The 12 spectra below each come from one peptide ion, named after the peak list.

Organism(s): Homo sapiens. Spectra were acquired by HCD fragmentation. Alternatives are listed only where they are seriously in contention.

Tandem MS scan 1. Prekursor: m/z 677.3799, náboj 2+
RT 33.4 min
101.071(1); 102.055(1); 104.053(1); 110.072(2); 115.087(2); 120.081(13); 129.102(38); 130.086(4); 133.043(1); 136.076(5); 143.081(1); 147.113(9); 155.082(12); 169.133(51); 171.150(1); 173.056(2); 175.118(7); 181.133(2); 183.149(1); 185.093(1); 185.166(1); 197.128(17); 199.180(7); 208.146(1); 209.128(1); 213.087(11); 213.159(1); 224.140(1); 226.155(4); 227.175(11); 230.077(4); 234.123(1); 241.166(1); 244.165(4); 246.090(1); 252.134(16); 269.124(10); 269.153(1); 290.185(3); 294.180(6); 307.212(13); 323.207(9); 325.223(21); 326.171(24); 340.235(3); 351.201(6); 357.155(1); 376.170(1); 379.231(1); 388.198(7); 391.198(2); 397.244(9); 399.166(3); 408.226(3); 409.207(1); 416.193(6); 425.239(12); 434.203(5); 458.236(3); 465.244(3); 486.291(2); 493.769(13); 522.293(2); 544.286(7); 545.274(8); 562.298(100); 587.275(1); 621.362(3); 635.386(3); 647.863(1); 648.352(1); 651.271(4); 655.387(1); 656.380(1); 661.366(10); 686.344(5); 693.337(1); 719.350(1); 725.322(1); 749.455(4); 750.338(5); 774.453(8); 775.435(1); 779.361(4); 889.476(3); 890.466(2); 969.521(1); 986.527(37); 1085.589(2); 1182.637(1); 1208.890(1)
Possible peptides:
#1 [Carbamyl]-KPVPDLVPGNFK (98%)
Observed mass: 1352.745 Da
Peak annotations: 120.081: imm. F | 129.102: y1-H2O | 130.086: y1-NH3 | 147.113: y1 | 155.082: PG internal | 169.133: PV-CO internal | 185.093: PD-CO internal | 185.166: LV-CO internal | 197.128: PV internal | 213.087: PD internal | 213.159: LV internal | 241.166: a2 | 252.134: b2-NH3 | 269.124: PGN internal | 294.180: y2 | 326.171: PDL internal | 340.235: a3 | 351.201: b3-NH3 | 391.198: y3-NH3 | 408.226: y3 | 409.207: PVPD internal | 416.193: PGNF internal | 425.239: VPDL internal | 465.244: y4 | 493.769: y9++ | 522.293: PVPDL internal | 545.274: y5-NH3 | 562.298: y5 | 621.362: PVPDLV internal | 661.366: y6 | 774.453: y7 | 775.435: b7-NH3 | 889.476: y8 | 986.527: y9 | 1085.589: y10 | 1182.637: y11

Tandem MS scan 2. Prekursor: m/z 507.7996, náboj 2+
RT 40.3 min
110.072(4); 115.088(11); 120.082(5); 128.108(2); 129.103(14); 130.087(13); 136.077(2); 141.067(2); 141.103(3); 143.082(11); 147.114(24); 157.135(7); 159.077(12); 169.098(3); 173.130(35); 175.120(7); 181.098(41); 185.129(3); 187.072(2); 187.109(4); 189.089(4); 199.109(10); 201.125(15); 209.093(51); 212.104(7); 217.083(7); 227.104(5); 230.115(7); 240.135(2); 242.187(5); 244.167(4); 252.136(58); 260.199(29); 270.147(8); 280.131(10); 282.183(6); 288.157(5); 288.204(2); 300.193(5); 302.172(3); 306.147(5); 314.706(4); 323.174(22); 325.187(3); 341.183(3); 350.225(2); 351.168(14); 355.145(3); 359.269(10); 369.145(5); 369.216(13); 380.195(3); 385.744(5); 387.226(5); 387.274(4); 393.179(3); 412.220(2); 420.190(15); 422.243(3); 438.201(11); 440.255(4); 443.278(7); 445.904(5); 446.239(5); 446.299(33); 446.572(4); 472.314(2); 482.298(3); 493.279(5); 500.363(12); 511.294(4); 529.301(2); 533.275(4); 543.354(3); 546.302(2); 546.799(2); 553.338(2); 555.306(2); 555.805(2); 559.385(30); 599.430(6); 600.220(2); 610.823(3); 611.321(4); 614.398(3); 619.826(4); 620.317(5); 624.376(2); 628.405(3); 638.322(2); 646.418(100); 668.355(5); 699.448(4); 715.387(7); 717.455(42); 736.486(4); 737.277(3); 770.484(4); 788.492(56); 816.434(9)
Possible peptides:
#1 EPAASLSVLK (99%)
Observed mass: 1013.585 Da
Peak annotations: 115.088: AA-CO internal | 129.103: y1-H2O | 130.087: y1-NH3 | 141.067: AS-H2O internal | 141.103: PA-CO internal | 143.082: AA internal | 147.114: y1 | 159.077: AS internal | 169.098: PA internal | 173.130: SL-CO internal | 187.109: SV internal | 199.109: a2 | 201.125: SL internal | 209.093: b2-H2O | 212.104: AAS-H2O internal | 227.104: b2 | 230.115: AAS internal | 240.135: PAA internal | 242.187: y2-H2O | 260.199: y2 | 270.147: a3 | 280.131: b3-H2O | 282.183: LSV-H2O internal | 288.157: SLS internal | 300.193: LSV internal | 314.706: y6-H2O++ | 350.225: y7-H2O++ | 351.168: b4-H2O | 359.269: y3 | 385.744: y8-H2O++ | 387.226: SLSV internal | 438.201: b5-H2O | 440.255: PAASL internal | 443.278: y9++ | 446.299: y4 | 559.385: y5 | 628.405: y6-H2O | 638.322: b7-H2O | 646.418: y6 | 699.448: y7-H2O | 717.455: y7 | 770.484: y8-H2O | 788.492: y8

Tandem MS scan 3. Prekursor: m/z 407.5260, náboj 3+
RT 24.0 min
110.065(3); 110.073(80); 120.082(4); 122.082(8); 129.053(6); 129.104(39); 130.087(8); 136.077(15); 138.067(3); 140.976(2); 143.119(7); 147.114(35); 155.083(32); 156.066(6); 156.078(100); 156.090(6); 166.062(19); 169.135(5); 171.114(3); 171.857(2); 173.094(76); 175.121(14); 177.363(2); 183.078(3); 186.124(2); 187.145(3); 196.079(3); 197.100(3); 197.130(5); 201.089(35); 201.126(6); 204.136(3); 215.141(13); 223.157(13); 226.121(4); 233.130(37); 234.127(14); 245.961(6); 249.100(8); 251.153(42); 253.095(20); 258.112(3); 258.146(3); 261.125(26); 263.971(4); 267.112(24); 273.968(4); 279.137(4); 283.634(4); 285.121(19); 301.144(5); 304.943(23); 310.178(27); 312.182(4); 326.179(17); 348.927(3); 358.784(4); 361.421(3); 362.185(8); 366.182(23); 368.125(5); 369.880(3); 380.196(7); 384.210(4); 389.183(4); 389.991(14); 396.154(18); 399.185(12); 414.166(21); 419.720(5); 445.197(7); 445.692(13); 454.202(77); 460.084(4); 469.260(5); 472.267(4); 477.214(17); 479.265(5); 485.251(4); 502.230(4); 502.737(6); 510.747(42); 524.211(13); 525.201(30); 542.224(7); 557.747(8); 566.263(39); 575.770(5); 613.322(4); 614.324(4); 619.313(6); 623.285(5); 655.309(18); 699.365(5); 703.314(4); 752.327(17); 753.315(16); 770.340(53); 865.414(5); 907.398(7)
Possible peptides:
#1 AEIHDLQEEH (99%)
Observed mass: 1219.556 Da
Peak annotations: 110.073: imm. H | 138.067: y1-H2O | 156.078: y1 | 173.094: a2 | 183.078: b2-H2O | 201.089: b2 | 223.157: IH-CO internal | 226.121: b4++ | 251.153: IH internal | 253.095: HD internal | 258.112: QE internal | 267.112: y2-H2O | 283.634: b5++ | 285.121: y2 | 362.185: EIH-H2O internal | 366.182: IHD internal | 380.196: EIH internal | 396.154: y3-H2O | 414.166: y3 | 445.197: y7-H2O++ | 445.692: y7-NH3++ | 454.202: y7++ | 479.265: IHDL internal | 502.230: y8-NH3++ | 510.747: y8++ | 524.211: y4-H2O | 525.201: y4-NH3 | 542.224: y4 | 566.263: b5 | 655.309: y5 | 752.327: y6-H2O | 753.315: y6-NH3 | 770.340: y6 | 907.398: y7

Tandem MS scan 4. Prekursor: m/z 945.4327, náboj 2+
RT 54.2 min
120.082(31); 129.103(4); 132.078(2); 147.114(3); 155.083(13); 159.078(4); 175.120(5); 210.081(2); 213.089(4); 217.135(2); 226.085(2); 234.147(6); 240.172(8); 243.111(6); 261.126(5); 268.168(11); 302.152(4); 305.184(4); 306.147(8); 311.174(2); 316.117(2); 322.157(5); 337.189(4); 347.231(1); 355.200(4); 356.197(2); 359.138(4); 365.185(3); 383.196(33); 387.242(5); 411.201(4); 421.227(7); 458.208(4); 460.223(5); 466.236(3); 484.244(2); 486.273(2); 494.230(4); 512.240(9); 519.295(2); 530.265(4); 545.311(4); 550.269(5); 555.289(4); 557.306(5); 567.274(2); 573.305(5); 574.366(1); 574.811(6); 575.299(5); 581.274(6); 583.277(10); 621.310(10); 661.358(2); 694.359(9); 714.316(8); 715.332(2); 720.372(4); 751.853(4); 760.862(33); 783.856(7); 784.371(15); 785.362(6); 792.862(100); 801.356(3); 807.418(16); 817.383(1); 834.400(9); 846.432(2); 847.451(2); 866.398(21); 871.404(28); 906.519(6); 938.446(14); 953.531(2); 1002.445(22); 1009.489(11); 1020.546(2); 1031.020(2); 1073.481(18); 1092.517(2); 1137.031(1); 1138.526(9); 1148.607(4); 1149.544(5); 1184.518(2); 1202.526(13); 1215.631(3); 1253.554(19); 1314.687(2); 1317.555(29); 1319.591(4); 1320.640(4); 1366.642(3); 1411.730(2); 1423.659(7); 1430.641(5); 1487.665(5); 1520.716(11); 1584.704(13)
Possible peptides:
#1 SAFPGIDEAMSYAEVM[Oxidation]R (99%)
Observed mass: 1888.851 Da
Peak annotations: 120.082: imm. F | 155.083: PG internal | 159.078: b2 | 175.120: y1 | 268.168: PGI internal | 302.152: FPG internal | 306.147: b3 | 316.117: DEA internal | 322.157: y2 | 383.196: PGID internal | 421.227: y3 | 460.223: b5 | 486.273: y4-CH4SO | 512.240: PGIDE internal | 545.311: a6 | 550.269: y4 | 557.306: y5-CH4SO | 573.305: b6 | 583.277: PGIDEA internal | 621.310: y5 | 720.372: y6-CH4SO | 760.862: y14-CH4SO++ | 783.856: y14-H2O++ | 784.371: y6 | 792.862: y14++ | 817.383: b8 | 834.400: y15-CH4SO++ | 866.398: y15++ | 871.404: y7 | 938.446: y8-CH4SO | 1002.445: y8 | 1009.489: y9-CH4SO | 1073.481: y9 | 1138.526: y10-CH4SO | 1184.518: y10-H2O | 1202.526: y10 | 1253.554: y11-CH4SO | 1317.555: y11 | 1366.642: y12-CH4SO | 1423.659: y13-CH4SO | 1430.641: y12 | 1487.665: y13 | 1520.716: y14-CH4SO | 1584.704: y14

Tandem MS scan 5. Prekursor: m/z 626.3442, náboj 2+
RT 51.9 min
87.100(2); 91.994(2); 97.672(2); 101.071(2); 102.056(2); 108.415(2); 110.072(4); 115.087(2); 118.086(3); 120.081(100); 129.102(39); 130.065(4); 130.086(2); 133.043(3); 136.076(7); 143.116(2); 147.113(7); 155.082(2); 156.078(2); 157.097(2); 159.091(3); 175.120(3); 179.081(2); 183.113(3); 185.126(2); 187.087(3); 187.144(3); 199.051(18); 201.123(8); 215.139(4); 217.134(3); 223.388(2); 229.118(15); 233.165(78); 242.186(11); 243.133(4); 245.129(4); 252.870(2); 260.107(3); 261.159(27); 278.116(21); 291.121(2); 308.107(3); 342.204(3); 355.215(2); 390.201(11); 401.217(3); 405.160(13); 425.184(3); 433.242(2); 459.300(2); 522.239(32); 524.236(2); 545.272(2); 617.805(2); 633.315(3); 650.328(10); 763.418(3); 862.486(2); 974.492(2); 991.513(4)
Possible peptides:
#1 FLEVIKPFC[Carbamidomethyl]V (99%)
Observed mass: 1250.674 Da
Peak annotations: 102.056: imm. E | 118.086: y1 | 120.081: imm. F | 133.043: imm. C(cam) | 201.123: EV-CO internal | 215.139: LE-CO internal | 217.134: PF-CO internal | 229.118: EV internal | 233.165: a2 | 242.186: IK internal | 243.133: LE internal | 245.129: PF internal | 260.107: y2-H2O | 261.159: b2 | 278.116: y2 | 308.107: FC[Carbamidomethyl] internal | 342.204: LEV internal | 390.201: b3 | 405.160: PFC[Carbamidomethyl] internal | 425.184: y3 | 522.239: y4 | 633.315: y5-NH3 | 650.328: y5 | 763.418: y6 | 862.486: y7 | 974.492: y8-NH3 | 991.513: y8

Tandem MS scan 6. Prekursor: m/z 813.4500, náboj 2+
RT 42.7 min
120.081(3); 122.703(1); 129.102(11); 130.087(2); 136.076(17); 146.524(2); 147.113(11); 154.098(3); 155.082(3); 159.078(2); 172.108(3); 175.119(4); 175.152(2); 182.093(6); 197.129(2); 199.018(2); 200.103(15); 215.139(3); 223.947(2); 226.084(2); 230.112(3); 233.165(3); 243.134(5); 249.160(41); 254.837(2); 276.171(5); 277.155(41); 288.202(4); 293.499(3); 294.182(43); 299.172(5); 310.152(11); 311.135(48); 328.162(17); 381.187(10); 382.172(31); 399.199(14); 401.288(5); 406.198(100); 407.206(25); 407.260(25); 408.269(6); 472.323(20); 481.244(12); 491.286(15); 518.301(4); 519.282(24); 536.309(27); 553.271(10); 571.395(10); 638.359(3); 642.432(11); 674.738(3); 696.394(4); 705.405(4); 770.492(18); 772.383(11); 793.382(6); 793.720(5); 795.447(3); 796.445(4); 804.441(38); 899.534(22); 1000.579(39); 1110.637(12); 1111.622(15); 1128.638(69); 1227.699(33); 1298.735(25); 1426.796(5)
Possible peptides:
#1 QAQAVQTEQAVALLR (99%)
Observed mass: 1624.885 Da
Peak annotations: 172.108: a2 | 175.119: y1 | 182.093: b2-H2O | 200.103: b2 | 230.112: QT internal | 288.202: y2 | 299.172: QAV internal | 310.152: b3-H2O | 311.135: b3-NH3 | 328.162: b3 | 381.187: b4-H2O | 382.172: b4-NH3 | 399.199: b4 | 401.288: y3 | 472.323: y4 | 481.244: b5-NH3 | 571.395: y5 | 642.432: y6 | 770.492: y7 | 804.441: parent-H2O++ | 899.534: y8 | 1000.579: y9 | 1110.637: y10-H2O | 1111.622: y10-NH3 | 1128.638: y10 | 1227.699: y11 | 1298.735: y12 | 1426.796: y13

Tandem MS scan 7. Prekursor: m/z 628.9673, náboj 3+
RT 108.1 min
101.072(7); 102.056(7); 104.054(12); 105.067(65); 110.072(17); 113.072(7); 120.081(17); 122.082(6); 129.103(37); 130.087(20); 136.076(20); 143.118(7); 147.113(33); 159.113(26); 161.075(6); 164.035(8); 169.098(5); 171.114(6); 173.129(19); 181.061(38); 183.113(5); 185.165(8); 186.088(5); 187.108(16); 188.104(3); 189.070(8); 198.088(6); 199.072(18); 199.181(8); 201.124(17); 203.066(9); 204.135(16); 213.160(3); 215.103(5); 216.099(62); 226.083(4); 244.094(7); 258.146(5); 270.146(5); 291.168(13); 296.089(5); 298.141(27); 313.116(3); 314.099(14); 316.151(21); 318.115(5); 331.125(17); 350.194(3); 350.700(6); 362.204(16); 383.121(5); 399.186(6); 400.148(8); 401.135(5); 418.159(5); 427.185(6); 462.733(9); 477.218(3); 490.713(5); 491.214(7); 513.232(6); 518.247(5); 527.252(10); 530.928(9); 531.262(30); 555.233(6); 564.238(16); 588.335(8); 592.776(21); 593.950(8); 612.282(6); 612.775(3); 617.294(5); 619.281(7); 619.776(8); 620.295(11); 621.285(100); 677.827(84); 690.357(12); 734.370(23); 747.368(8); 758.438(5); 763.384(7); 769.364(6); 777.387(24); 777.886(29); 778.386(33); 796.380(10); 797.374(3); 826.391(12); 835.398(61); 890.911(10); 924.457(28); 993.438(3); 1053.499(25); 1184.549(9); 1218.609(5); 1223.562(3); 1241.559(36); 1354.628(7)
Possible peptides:
#1 SQDSLLGMEFSGRDASGK (99%)
Observed mass: 1883.880 Da
Peak annotations: 101.072: imm. Q | 102.056: imm. E | 104.054: imm. M | 120.081: imm. F | 129.103: y1-H2O | 130.087: y1-NH3 | 143.118: LG-CO internal | 147.113: y1 | 161.075: GM-CO internal | 171.114: LG internal | 173.129: SL-CO internal | 183.113: SL-H2O internal | 187.108: y2-NH3 | 188.104: a2 | 189.070: GM internal | 198.088: b2-H2O | 199.072: b2-NH3 | 201.124: SL internal | 203.066: DS internal | 204.135: y2 | 216.099: b2 | 244.094: QD internal | 291.168: y3 | 298.141: DSL-H2O internal | 313.116: b3-H2O | 314.099: b3-NH3 | 316.151: DSL internal | 318.115: GME internal | 331.125: b3 | 362.204: y4 | 400.148: b4-H2O | 401.135: b4-NH3 | 418.159: b4 | 462.733: y9++ | 513.232: b5-H2O | 518.247: y10-H2O++ | 527.252: y10++ | 592.776: y11++ | 612.282: y12-H2O++ | 612.775: y12-NH3++ | 621.285: y12++ | 677.827: y13++ | 690.357: y7 | 734.370: y14++ | 777.387: y8 | 777.886: y15++ | 778.386: y15++ isotope | 826.391: y16-H2O++ | 835.398: y16++ | 890.911: y17-NH3++ | 924.457: y9 | 1053.499: y10 | 1184.549: y11 | 1223.562: y12-H2O | 1241.559: y12

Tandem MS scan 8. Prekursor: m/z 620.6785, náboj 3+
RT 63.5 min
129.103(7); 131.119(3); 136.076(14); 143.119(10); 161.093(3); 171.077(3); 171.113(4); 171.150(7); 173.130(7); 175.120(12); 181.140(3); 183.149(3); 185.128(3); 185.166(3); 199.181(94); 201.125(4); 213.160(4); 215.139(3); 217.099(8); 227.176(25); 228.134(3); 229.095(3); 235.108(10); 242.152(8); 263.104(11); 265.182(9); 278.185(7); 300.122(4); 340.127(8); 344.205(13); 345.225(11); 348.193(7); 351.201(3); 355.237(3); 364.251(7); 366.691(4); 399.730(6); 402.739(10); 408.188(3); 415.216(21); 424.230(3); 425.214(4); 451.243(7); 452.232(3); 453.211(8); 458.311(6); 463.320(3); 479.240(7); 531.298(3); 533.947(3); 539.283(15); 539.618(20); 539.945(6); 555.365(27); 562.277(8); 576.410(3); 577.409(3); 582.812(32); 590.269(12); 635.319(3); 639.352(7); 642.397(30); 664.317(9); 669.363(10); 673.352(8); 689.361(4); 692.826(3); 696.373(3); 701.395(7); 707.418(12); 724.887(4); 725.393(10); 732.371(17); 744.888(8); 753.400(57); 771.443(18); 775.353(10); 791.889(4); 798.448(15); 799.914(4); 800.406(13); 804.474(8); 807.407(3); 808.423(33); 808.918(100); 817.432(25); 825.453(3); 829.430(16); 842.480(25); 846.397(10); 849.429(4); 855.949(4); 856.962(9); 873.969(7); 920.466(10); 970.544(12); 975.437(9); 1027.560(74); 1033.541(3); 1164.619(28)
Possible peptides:
#1 LLQGGNLHGQAESPLGIR (99%)
Observed mass: 1859.014 Da
Peak annotations: 143.119: LG-CO internal | 171.113: LG internal | 175.120: y1 | 199.181: a2 | 227.176: b2 | 228.134: NL internal | 229.095: GGN internal | 242.152: LQ internal | 278.185: y5++ | 345.225: y3 | 355.237: b3 | 458.311: y4 | 555.365: y5 | 582.812: y11++ | 639.352: y12++ | 642.397: y6 | 696.373: y13++ | 724.887: y14++ | 744.888: y15-NH3++ | 753.400: y15++ | 771.443: y7 | 808.423: y16-H2O++ | 808.918: y16-NH3++ | 817.432: y16++ | 825.453: y8-NH3 | 842.480: y8 | 873.969: y17++ | 970.544: y9 | 1027.560: y10 | 1164.619: y11

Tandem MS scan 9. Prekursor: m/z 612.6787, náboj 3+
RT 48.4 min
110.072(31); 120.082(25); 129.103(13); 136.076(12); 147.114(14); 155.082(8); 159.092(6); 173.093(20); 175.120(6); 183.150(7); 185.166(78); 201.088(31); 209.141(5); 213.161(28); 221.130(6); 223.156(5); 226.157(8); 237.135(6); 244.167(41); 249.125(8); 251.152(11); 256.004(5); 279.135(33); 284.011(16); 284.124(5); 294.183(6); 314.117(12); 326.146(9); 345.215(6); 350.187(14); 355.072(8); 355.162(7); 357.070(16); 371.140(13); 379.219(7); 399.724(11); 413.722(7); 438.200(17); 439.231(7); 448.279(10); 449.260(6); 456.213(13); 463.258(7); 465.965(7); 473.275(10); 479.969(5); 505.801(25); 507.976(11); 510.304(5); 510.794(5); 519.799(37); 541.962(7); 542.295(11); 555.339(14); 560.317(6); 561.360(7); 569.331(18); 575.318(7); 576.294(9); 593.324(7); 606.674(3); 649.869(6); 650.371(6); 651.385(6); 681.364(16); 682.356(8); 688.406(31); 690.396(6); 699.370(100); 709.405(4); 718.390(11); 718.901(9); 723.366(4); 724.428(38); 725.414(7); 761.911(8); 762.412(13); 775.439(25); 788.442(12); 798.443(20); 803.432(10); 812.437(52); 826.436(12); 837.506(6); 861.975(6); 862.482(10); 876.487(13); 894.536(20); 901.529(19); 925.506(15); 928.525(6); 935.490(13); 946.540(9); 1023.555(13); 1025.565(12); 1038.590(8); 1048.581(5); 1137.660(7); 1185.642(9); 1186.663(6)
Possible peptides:
#1 LVTSHIHLHVPEGATPK (99%)
Observed mass: 1835.014 Da
Peak annotations: 110.072: imm. H | 129.103: y1-H2O | 147.114: y1 | 155.082: AT-H2O internal | 173.093: AT internal | 185.166: a2 | 209.141: HV-CO internal | 213.161: b2 | 223.156: HI-CO internal | 226.157: y2-H2O | 237.135: HV internal | 244.167: y2 | 251.152: HI internal | 284.124: PEG internal | 326.146: TSH internal | 345.215: y3 | 350.187: y7++ | 355.162: PEGA internal | 399.724: y8++ | 439.231: TSHI internal | 456.213: PEGAT internal | 473.275: y5 | 510.794: b9-H2O++ | 519.799: b9++ | 541.962: y15+++ | 542.295: y15+++ isotope | 569.331: b10++ | 593.324: y11++ | 606.674: parent-H2O+++ | 649.869: y12++ | 650.371: y12++ isotope | 651.385: b6 | 681.364: y7-H2O | 699.370: y7 | 718.390: y13++ | 761.911: y14++ | 762.412: y14++ isotope | 788.442: b7 | 798.443: y8 | 803.432: y15-H2O++ | 812.437: y15++ | 861.975: y16++ | 862.482: y16++ isotope | 901.529: b8 | 935.490: y9 | 1038.590: b9 | 1048.581: y10 | 1137.660: b10 | 1185.642: y11

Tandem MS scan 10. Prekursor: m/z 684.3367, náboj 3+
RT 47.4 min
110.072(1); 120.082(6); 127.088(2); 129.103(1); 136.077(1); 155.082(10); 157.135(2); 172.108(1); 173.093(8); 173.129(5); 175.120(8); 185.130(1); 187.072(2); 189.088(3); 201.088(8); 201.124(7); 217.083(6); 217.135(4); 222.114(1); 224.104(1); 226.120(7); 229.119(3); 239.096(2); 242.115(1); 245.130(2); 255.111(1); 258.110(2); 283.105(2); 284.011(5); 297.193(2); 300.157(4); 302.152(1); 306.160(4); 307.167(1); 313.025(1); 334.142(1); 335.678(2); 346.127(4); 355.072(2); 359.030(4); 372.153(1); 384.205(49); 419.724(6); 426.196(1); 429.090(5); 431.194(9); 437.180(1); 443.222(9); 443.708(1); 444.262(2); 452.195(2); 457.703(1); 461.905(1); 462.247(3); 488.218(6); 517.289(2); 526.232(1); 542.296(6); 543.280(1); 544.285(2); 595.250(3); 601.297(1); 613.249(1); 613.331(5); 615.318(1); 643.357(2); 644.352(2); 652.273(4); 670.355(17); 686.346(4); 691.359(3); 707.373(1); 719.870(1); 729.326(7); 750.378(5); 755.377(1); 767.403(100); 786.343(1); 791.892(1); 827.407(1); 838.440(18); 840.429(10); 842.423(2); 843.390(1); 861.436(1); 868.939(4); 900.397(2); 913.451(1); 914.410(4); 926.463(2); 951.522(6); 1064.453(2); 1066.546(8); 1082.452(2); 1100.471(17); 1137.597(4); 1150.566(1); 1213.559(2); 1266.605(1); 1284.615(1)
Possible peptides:
#1 AEGGGPGSGPFADLAPGAVHMR (99%)
Observed mass: 2049.988 Da
Peak annotations: 110.072: imm. H | 120.082: imm. F | 127.088: GP-CO internal | 155.082: GP internal | 157.135: LA-CO internal | 173.093: a2 | 175.120: y1 | 185.130: LA internal | 187.072: EG internal | 201.088: b2 | 201.124: DL-CO internal | 217.135: PF-CO internal | 222.114: y3++ | 224.104: PGS-H2O internal | 226.120: APG internal | 229.119: DL internal | 242.115: PGS internal | 245.130: PF internal | 258.110: b3 | 300.157: ADL internal | 302.152: GPF internal | 306.160: y2 | 307.167: y5++ | 334.142: FAD internal | 335.678: y6++ | 372.153: b5 | 384.205: y7++ | 419.724: y8++ | 426.196: y3-NH3 | 431.194: PFAD internal | 443.222: y3 | 462.247: PGAVH internal | 526.232: b7 | 542.296: y4 | 595.250: b8-H2O | 613.331: y5 | 615.318: PFADLA internal | 652.273: b9-H2O | 670.355: y6 | 691.359: y13++ | 719.870: y14++ | 750.378: y7-NH3 | 767.403: y7 | 791.892: y16++ | 838.440: y8 | 840.429: y17++ | 868.939: y18++ | 914.410: b11 | 951.522: y9 | 1066.546: y10 | 1082.452: b13-H2O | 1100.471: b13 | 1137.597: y11 | 1213.559: b14

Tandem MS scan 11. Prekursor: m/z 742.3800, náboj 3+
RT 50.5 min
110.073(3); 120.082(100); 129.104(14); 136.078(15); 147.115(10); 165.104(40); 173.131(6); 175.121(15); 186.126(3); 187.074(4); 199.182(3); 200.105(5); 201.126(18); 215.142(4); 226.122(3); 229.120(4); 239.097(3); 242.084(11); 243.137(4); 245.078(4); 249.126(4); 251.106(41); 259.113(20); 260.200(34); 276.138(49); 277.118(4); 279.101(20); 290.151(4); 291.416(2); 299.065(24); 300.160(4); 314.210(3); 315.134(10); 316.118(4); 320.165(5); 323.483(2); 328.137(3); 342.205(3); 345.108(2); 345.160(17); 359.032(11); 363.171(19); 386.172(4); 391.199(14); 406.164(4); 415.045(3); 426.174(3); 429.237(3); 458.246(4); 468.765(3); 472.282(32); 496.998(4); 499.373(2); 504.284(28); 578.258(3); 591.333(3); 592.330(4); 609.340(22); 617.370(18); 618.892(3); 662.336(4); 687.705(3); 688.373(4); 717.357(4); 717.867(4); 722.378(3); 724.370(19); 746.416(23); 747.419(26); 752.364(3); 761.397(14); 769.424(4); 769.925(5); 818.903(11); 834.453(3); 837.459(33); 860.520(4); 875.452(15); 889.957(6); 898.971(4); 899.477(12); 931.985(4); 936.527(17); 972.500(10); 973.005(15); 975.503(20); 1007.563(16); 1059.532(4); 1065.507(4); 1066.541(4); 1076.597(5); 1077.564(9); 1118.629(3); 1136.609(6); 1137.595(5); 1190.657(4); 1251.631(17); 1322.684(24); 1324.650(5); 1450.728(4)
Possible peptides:
#1 FQSLLDAQADEAVLDHPDLK (99%)
Observed mass: 2224.118 Da
Peak annotations: 110.073: imm. H | 120.082: imm. F | 129.104: y1-H2O | 147.115: y1 | 173.131: SL-CO internal | 187.074: DA internal | 200.105: AQ internal | 201.126: SL internal | 229.120: LD internal | 245.078: DE internal | 259.113: b2-NH3 | 260.200: y2 | 276.138: b2 | 300.160: LDA internal | 314.210: SLL internal | 315.134: DAQ internal | 316.118: ADE internal | 342.205: LLD internal | 345.160: b3-H2O | 363.171: b3 | 386.172: DAQA internal | 429.237: SLLD internal | 458.246: b4-H2O | 468.765: y8++ | 472.282: y4 | 504.284: y9++ | 591.333: y5-H2O | 609.340: y5 | 717.357: y13-NH3++ | 724.370: y6 | 761.397: y14++ | 818.903: y15++ | 837.459: y7 | 875.452: y16++ | 931.985: y17++ | 936.527: y8 | 975.503: y18++ | 1007.563: y9 | 1136.609: y10 | 1251.631: y11 | 1322.684: y12 | 1450.728: y13

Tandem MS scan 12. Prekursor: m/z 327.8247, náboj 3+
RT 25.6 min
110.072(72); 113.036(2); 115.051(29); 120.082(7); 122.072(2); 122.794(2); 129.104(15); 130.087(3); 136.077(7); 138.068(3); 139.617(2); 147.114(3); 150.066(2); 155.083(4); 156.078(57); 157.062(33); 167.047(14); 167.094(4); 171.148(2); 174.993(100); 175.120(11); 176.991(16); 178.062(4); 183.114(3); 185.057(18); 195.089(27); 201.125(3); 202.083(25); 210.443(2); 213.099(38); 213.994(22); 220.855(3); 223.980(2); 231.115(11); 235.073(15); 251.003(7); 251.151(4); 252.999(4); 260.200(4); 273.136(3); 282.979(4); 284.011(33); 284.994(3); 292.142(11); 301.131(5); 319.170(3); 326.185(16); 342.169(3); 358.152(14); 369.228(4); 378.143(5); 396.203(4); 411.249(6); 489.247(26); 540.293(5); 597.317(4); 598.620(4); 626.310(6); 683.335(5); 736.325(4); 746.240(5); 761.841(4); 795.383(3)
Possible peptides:
#1 SNPGHYLGH (99%)
Observed mass: 980.452 Da
Peak annotations: 110.072: imm. H | 136.077: imm. Y | 138.068: y1-H2O | 156.078: y1 | 185.057: b2-NH3 | 195.089: y2-H2O | 202.083: b2 | 213.099: y2 | 292.142: PGH internal | 326.185: y3 | 342.169: y6++ | 358.152: GHY internal | 489.247: y4 | 626.310: y5 | 683.335: y6